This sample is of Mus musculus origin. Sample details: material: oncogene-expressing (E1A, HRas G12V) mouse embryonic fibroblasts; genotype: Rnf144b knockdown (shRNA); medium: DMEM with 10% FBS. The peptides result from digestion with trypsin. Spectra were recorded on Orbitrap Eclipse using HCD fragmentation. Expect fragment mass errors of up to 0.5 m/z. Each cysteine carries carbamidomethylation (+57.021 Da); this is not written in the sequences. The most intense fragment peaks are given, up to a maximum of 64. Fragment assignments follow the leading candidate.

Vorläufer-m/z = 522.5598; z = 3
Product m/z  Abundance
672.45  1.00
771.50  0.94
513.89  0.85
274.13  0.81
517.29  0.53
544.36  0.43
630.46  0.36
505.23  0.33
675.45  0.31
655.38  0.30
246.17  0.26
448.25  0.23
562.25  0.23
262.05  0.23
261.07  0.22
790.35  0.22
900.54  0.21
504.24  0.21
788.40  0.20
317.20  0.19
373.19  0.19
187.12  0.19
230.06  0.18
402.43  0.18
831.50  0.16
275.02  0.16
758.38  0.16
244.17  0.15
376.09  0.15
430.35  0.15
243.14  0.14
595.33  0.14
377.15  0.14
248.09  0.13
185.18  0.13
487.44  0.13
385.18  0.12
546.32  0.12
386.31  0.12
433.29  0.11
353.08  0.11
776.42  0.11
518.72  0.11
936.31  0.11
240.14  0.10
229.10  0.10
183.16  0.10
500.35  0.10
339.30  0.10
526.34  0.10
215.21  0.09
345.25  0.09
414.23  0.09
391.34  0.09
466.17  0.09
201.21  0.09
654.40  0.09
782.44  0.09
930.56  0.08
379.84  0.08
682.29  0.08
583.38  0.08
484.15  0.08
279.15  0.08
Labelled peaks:
y4: 448.25
y6: 682.29
b2: 248.09
b4: 484.15
b5: 583.38
b2-H2O: 230.06
b4-H2O: 466.17
b3 or b7 2+: 385.18
y5 or b11 2+: 595.33
Potential peptides:
  CSHVVGEDSFASDR	0.90
Modified residues: only the fixed ones | Monoisotopic mass: 1564.6576 Da | Error: -0.0 ppm | Share of listed intensity explained: 9% | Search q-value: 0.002 | Source protein: Wings apart-like protein homolog (Wapl, Q65Z40) | Residues whose order the peaks leave open: C1-S2, H3-V4, G6-D8, S9-F10, A11-R14